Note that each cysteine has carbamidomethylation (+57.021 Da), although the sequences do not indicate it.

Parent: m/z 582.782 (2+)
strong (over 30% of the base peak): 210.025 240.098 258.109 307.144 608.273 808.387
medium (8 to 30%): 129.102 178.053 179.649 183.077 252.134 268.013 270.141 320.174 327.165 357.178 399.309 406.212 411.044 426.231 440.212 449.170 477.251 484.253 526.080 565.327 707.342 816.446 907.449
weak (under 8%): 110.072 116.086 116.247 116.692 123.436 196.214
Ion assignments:
y7 808.387
b3-H2O 240.098
b3 258.109
y5 608.273
y2 307.144
y6 707.342
b5-H2O 440.212
b4 357.178
y1-H2O 129.102
b2-H2O 183.077
y3 406.212
y8 907.449
Peptide matches:
1. [+42.0106]-ASGVTVSDVCK, secure, 99%
Matched intensity: 60% | Cleavages seen: 6 of 10 | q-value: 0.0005 | From protein: Cofilin/actin-depolymerizing factor homolog (tsr, P45594) | Taxon: Drosophila melanogaster | Measured neutral mass: 1163.549 Da | Order not fixed by the main ion series: A1-G3, S7-D8, C10-K11

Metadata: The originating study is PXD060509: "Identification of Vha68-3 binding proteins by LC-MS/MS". Organism of origin: Drosophila melanogaster. The sample: strain: S2 cell line; material: cells; extract: anti-HA immunoprecipitate, in-gel digest. For digestion, trypsin was used. Acquisition was done on Orbitrap Fusion Lumos. Processing: isotope clusters collapsed and converted to charge 1; other peaks left as measured.